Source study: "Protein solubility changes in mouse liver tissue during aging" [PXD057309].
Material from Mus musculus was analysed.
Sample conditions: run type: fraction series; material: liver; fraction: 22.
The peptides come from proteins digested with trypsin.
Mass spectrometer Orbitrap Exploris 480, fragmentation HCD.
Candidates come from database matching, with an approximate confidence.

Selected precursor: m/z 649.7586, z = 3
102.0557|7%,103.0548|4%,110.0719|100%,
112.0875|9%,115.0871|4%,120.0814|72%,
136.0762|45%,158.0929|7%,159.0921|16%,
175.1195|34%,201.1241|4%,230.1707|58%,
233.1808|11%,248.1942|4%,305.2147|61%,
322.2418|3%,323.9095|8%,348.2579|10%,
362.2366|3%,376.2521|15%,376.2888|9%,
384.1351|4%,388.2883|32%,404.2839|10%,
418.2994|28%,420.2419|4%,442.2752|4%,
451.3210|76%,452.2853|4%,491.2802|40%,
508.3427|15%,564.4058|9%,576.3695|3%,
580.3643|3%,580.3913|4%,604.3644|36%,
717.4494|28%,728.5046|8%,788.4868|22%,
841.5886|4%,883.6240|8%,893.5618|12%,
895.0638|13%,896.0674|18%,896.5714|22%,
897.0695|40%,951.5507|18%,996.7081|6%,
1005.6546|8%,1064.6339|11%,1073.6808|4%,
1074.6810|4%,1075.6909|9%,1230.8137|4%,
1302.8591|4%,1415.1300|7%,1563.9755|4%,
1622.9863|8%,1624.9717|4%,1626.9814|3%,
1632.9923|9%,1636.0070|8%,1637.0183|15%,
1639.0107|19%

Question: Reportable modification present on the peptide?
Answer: Yes. To be listed: a TMTpro tag on the N-terminus, a TMTpro tag on K8 and a TMTpro tag on K9.

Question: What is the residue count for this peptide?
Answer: Residue count: 9.

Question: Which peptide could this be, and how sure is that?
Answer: {"[TMTpro]-ADLIAYLK[TMTpro]K[TMTpro]": "high, 99%"}

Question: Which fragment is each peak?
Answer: 136.0762 is imm. Y, 305.2147 is intact tag, 348.2579 is a1, 376.2521 is b1, 451.3210 is y1, 491.2802 is b2, 576.3695 is a3, 580.3913 is y4++, 604.3644 is b3, 717.4494 is b4, 788.4868 is b5, 883.6240 is y2, 951.5507 is b6, 996.7081 is y3, 1064.6339 is b7, 1230.8137 is y5

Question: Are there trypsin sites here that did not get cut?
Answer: 1 altogether: after K8.